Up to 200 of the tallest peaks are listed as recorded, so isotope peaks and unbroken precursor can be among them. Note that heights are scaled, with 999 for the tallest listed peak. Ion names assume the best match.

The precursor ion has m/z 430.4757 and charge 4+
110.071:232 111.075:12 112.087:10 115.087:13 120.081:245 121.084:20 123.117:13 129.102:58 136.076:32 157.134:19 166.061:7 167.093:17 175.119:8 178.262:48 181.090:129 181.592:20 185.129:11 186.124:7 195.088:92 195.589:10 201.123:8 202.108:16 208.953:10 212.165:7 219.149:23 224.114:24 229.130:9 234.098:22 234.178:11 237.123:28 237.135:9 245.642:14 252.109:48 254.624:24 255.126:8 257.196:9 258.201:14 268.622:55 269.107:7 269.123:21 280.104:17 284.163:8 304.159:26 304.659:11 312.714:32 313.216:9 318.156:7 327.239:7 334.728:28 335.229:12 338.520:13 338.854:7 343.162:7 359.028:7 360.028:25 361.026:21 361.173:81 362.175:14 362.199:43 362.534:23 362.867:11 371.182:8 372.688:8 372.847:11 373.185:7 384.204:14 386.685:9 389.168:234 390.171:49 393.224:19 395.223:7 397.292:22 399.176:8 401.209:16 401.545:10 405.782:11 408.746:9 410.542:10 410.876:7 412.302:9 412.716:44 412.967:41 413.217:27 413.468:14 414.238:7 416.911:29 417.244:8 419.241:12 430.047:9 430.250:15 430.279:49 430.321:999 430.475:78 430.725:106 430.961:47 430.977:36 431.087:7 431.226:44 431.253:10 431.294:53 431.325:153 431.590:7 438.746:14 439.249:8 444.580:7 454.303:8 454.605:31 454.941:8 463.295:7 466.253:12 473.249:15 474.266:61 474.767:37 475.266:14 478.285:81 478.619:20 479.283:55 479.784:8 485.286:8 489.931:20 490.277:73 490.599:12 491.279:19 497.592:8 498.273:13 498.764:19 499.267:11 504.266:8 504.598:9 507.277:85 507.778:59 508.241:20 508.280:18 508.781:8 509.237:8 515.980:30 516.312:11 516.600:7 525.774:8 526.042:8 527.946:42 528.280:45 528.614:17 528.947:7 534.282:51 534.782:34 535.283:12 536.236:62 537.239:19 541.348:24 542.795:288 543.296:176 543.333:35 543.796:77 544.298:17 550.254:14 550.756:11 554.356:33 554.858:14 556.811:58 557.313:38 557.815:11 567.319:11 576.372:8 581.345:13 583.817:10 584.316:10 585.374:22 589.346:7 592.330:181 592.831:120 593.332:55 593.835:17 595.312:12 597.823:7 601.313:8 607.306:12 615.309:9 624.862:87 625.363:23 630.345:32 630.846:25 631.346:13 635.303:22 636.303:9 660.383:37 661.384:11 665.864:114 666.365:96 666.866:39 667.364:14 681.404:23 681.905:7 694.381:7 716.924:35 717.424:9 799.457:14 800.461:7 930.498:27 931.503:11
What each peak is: 393.224: y3, 490.277: y4, 245.642: y4++, 660.383: y6, 408.746: y7++, 474.266: y8++, 542.795: y9++, 362.199: y9+++, 592.330: y10++, 395.223: y10+++, 665.864: y11++, 489.931: y12+++, 527.946: y14+++, 195.088: b2, 252.109: b3, 389.168: b4, 536.236: b5, 268.622: b5++, 635.303: b6, 318.156: b6++, 386.685: b7++, 372.847: b10+++, 615.309: b11++, 410.542: b11+++, 229.130: y2-NH3, 473.249: y4-NH3, 799.457: y7-NH3, 930.498: y8-NH3, 534.282: y9-NH3++, 583.817: y10-NH3++, 234.098: b3-H2O, 550.254: b10-NH3++, 167.093: a2, 224.114: a3, 361.173: a4, 508.241: a5, 607.306: a6, 430.475: precursor++++, 237.135: VH internal, 269.107: HM internal, 384.204: HFV internal, 399.176: GGHF internal, 110.071: imm H, 112.087: imm R-NH3, 120.081: imm F, 111.075: imm H M+1, 121.084: imm F M+1, 269.123: b5++ M+1, 362.175: a4 M+1, 362.534: y9+++ M+1, 362.867: y9+++ M+2, 373.185: b10+++ M+1, 390.171: b4 M+1, 410.876: b11+++ M+1, 430.725: precursor++++ M+1, 430.977: precursor++++ M+2, 431.226: precursor++++ M+3, 474.767: y8++ M+1, 475.266: y8++ M+2, 491.279: y4 M+1, 528.280: y14+++ M+1, 528.614: y14+++ M+2, 528.947: y14+++ M+3, 534.782: y9-NH3++ M+1, 535.283: y9-NH3++ M+2, 537.239: b5 M+1, 543.296: y9++ M+1, 543.796: y9++ M+2, 544.298: y9++ M+3, 550.756: b10-NH3++ M+1, 584.316: y10-NH3++ M+1, 592.831: y10++ M+1, 593.332: y10++ M+2, 593.835: y10++ M+3, 636.303: b6 M+1, 661.384: y6 M+1, 666.365: y11++ M+1, 666.866: y11++ M+2, 667.364: y11++ M+3, 800.461: y7-NH3 M+1, 931.503: y8-NH3 M+1
Match: HGGHFVHMRGLPFRA
How sure: 0.99
Precursor error: +0.1 ppm
Matched intensity: 51%
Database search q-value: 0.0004
Protein match: Heterogeneous nuclear ribonucleoprotein H3 (HNRNPH3, P31942)
Residues: 192-206

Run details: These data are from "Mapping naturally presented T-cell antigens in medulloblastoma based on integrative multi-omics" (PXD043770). The sample originates from Homo sapiens. Recorded for this sample: material: brain tumor tissue; clinical group: medulloblastoma; extract: HLA class II immunoprecipitation (Tü39 and L243). Protease digestion: not performed. Fragmentation was carried out by HCD, with Orbitrap Fusion Lumos as the instrument.